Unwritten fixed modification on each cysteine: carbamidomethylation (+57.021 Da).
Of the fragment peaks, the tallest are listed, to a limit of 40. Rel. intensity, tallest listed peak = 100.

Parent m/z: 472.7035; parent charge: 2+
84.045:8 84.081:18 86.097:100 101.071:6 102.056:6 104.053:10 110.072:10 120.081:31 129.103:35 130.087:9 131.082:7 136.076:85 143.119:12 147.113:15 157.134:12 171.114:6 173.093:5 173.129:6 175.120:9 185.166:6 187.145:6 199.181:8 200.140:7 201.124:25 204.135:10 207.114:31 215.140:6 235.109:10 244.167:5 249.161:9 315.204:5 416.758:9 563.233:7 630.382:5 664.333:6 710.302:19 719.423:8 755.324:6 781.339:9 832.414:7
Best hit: YAFDEDGK
Assignment confidence: 99%
Modifications: none
Elemental formula: C42H57N9O16
Monoisotopic mass: 943.3923 Da
Share of listed intensity explained: 49%
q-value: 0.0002
Measured neutral mass: 943.392 Da
Stretches of unproven order: D4-D6
Fragment assignments:
84.045 8 Imm-E-18
84.081 18 Imm-K-17
86.097 100 ?
101.071 6 ?
102.056 6 Imm-E
104.053 10 ?
110.072 10 ?
120.081 31 Imm-F
129.103 35 y1-18
130.087 9 y1-17
131.082 7 ?
136.076 85 Imm-Y
143.119 12 ?
147.113 15 y1
157.134 12 ?
171.114 6 ?
173.093 5 ?
173.129 6 ?
175.120 9 ?
185.166 6 ?
187.145 6 ?
199.181 8 ?
200.140 7 ?
201.124 25 ?
204.135 10 y2
207.114 31 a2
215.140 6 ?
235.109 10 b2
244.167 5 ?
249.161 9 ?
315.204 5 ?
416.758 9 ?
563.233 7 y5
630.382 5 ?
664.333 6 ?
710.302 19 y6
719.423 8 ?
755.324 6 ?
781.339 9 y7
832.414 7 ?

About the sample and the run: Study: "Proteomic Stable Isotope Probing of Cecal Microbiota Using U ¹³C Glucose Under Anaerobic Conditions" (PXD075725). Conditions of this sample: organism: mouse cecal microbiota; treatment: 100% U-13C glucose labelling; medium: deoxygenated M9 medium with 0.3 g/L sodium thioglycolate; setting: anaerobic incubation. The protease here was trypsin. Acquisition: HCD on Orbitrap Fusion Lumos.